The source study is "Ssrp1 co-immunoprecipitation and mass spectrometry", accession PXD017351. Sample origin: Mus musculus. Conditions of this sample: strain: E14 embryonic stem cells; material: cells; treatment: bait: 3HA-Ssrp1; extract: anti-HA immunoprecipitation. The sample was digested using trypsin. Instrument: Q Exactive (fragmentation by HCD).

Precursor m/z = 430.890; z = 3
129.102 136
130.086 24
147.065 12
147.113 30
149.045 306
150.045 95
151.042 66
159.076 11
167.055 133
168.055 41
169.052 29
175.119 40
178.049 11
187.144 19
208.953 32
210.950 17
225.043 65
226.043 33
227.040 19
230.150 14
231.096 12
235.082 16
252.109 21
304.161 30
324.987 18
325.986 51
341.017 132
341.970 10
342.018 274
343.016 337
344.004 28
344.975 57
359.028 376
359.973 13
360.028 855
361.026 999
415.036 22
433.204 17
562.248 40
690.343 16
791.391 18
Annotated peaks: 175.119 (y(1)) | 230.150 (a(2)) | 304.161 (y(2)) | 433.204 (y(3)) | 562.248 (y(4)) | 690.343 (y(5)) | 791.391 (y(6))
What it could be:
1) KEELTKEEER (probable)
Molecular formula: C53H91N15O22; Share of listed intensity explained: 4%; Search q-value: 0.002; Protein: RNA-binding protein 26 (Rbm26, Q6NZN0); Taxon: Mus musculus; Measured neutral mass: 1289.648 Da; Order not fixed by the main ion series: K1-L4